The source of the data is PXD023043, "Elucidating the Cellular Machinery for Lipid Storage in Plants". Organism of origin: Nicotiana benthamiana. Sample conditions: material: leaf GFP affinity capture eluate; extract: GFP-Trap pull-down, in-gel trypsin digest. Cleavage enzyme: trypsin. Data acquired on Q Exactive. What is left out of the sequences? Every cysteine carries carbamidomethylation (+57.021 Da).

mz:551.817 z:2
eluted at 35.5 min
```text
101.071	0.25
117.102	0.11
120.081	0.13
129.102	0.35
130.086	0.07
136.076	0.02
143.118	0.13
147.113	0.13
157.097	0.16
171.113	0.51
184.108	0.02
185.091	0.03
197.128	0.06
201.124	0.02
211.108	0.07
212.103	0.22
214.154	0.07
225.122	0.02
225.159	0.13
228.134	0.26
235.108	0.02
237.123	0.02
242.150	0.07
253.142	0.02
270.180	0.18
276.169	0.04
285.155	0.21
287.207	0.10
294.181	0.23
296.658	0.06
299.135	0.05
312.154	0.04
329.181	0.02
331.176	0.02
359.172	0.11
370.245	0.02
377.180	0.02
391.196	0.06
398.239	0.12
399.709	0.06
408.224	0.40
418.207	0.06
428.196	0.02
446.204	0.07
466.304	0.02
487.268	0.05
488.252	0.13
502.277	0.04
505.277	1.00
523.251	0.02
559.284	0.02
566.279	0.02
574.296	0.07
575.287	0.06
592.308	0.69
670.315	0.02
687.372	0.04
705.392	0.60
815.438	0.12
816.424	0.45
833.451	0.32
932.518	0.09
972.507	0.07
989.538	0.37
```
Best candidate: IGVQLSPNFK (99%)
Mods: none; Calculated monoisotopic mass: 1101.6182 Da; Intensity explained: 89%
Assigned peaks: 101.071 imm(Q); 120.081 imm(F); 129.102 y1-H2O; 130.086 y1-NH3; 143.118 a2; 147.113 y1; 157.097 int GV; 171.113 b2; 184.108 int PN-CO; 185.091 int SP; 201.124 int LS; 212.103 int PN; 214.154 int QL-CO; 228.134 int VQ; 242.150 int QL; 270.180 b3; 276.169 y2-H2O; 285.155 int GVQ; 294.181 y2; 296.658 y5 2+; 299.135 int SPN; 329.181 int QLS; 359.172 int PNF; 370.245 a4; 391.196 y3-NH3; 398.239 b4; 408.224 y3; 446.204 int SPNF; 487.268 y4-H2O; 488.252 y4-NH3; 505.277 y4; 574.296 y5-H2O; 575.287 y5-NH3; 592.308 y5; 705.392 y6; 815.438 y7-H2O; 816.424 y7-NH3; 833.451 y7; 932.518 y8; 972.507 y9-NH3; 989.538 y9